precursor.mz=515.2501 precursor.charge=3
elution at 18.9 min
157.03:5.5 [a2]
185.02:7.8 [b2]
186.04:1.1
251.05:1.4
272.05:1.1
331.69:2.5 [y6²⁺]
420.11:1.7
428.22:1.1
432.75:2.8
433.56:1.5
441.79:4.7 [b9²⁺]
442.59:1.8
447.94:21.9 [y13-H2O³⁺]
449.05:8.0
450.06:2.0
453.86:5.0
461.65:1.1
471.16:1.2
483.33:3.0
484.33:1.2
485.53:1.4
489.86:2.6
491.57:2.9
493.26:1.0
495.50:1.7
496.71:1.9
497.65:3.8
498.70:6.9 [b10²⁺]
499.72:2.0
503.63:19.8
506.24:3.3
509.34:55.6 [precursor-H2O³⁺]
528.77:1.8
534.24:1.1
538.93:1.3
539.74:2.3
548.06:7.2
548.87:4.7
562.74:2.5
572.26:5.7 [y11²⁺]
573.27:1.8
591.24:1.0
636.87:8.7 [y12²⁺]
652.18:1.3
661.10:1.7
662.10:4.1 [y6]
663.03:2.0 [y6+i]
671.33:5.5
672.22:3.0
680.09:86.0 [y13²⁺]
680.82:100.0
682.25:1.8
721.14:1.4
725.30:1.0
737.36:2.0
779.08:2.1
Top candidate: ALSESDHAANVSQSK (0.99)
Molecular formula: C62H102N20O26
Theoretical neutral mass: 1542.7274 Da
Precursor mass error: +0.7 ppm
Intensity explained: 49%
Bonds covered: 5 of 14
Measured neutral mass: 1542.728 Da

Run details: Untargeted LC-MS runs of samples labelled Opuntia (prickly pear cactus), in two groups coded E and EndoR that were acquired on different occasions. enzyme=trypsin. The spectra were recorded with CID fragmentation. Fragment m/z values are accurate only to about 0.5.